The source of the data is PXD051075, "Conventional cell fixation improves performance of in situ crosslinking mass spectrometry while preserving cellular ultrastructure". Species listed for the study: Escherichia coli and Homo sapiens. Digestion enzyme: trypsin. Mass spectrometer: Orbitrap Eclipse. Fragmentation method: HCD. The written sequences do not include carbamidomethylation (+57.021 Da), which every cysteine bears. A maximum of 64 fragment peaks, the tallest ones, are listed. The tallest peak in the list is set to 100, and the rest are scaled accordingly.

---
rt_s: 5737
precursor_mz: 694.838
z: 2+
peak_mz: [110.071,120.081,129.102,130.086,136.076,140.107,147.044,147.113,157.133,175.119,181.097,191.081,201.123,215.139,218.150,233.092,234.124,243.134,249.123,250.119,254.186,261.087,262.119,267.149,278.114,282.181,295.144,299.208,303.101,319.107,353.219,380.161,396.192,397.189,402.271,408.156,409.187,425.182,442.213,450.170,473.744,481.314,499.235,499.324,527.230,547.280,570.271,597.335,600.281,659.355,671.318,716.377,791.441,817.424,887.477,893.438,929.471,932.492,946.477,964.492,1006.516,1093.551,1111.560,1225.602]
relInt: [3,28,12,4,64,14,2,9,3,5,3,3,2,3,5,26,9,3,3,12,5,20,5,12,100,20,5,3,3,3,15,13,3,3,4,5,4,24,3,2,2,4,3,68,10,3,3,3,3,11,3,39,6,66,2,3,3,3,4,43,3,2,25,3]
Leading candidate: YNFFTGCPK[+56.0262]AK - high
PTMs: propionylation on K9 | Formula: C65H93N15O17S | Explained intensity: 83% | Cleavages seen: 10 of 10 | Precursor neutral mass: 1387.661 Da | Order taken from the database: none
Labelled peaks: 120.081 = imm F, 129.102 = y1-H2O, 130.086 = y1-NH3, 136.076 = imm Y, 147.113 = y1, 201.123 = y2-NH3, 218.150 = y2, 234.124 = internal NF-CO, 249.123 = internal FT, 250.119 = a2, 254.186 = internal PK[+56.0262]-CO, 261.087 = b2-NH3, 262.119 = internal NF, 267.149 = internal FF-CO, 278.114 = b2, 282.181 = internal PK[+56.0262], 295.144 = internal FF, 319.107 = internal TGC, 353.219 = internal PK[+56.0262]A, 396.192 = internal FFT, 397.189 = a3, 402.271 = y3, 408.156 = b3-NH3, 409.187 = internal NFF, 425.182 = b3, 442.213 = internal CPK[+56.0262], 473.744 = y8-H2O 2+, 481.314 = y4-H2O, 499.235 = internal GCPK[+56.0262], 499.324 = y4, 547.280 = y9-H2O 2+, 659.355 = y5, 716.377 = y6, 817.424 = y7, 946.477 = y8-H2O, 964.492 = y8, 1093.551 = y9-H2O, 1111.560 = y9, 1225.602 = y10